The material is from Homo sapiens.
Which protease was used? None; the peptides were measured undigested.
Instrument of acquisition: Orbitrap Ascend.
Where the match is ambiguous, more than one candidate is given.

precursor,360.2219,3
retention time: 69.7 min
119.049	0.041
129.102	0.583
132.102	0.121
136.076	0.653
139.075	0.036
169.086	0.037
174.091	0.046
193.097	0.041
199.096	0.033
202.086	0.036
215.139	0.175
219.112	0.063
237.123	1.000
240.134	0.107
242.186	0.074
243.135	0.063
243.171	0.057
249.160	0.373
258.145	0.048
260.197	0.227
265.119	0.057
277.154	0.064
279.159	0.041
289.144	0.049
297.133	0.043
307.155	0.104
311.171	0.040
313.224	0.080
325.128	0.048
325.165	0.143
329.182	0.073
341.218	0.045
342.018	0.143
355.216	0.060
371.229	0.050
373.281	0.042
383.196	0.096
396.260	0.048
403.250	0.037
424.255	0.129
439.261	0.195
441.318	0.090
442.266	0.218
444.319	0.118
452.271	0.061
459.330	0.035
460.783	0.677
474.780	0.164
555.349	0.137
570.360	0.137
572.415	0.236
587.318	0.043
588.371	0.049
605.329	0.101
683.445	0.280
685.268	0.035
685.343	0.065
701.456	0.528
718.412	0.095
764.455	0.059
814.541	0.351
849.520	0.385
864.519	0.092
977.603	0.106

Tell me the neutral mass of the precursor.
Mass (neutral) 1077.644 Da, computed as (m/z − 1.00728) × 3.

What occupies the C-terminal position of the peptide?
Leucine or isoleucine (L/I).

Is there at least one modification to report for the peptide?
No, none.

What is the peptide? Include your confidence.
{"TYLEKAIKI": "99%"}

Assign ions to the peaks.
132.102 is y1; 136.076 is imm Y; 237.123 is a2; 242.186 is y2-H2O; 243.171 is y2-NH3; 260.197 is y2; 265.119 is b2; 311.171 is internal-EKA-H2O; 313.224 is internal-KAI; 329.182 is internal-EKA; 371.229 is internal-LEK; 373.281 is y3; 441.318 is internal-KAIK; 442.266 is internal-LEKA; 444.319 is y4; 572.415 is y5; 683.445 is y6-H2O; 701.456 is y6; 814.541 is y7; 977.603 is y8

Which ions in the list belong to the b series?
b2.

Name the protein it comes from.
Ubiquitin carboxyl-terminal hydrolase 7 (USP7, Q93009), residues 1092 to 1100.